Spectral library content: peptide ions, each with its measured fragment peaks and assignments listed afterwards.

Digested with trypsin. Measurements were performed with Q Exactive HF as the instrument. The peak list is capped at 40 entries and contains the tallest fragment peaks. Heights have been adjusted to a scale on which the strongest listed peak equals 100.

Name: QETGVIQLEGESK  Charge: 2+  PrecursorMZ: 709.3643
120.081 16
126.055 13
127.087 13
129.066 18
129.103 100 y(1)-H2O+
130.087 17 y(1)-NH3+
131.081 11
133.062 14
136.076 33
138.055 20
141.102 14
147.113 32 y(1)+
159.091 13
169.097 11
175.119 15
187.072 12
187.108 33
195.077 13
201.086 11
212.104 16
213.087 21
216.134 13 y(2)-H2O+
226.119 13
227.103 13
234.145 26 y(2)+
241.082 13 b(2)-NH3+
242.150 15
244.166 13
258.110 13 b(2)+
258.145 15 int(TGV)
324.121 11
381.141 29
399.151 15 b(4)-NH3+
420.212 24 y(4)+
549.252 21 y(5)+
662.334 28 y(6)+
773.377 14 y(7)-NH3+
790.386 11 y(7)+
903.477 25 y(8)+
904.459 12
Conf.: almost certain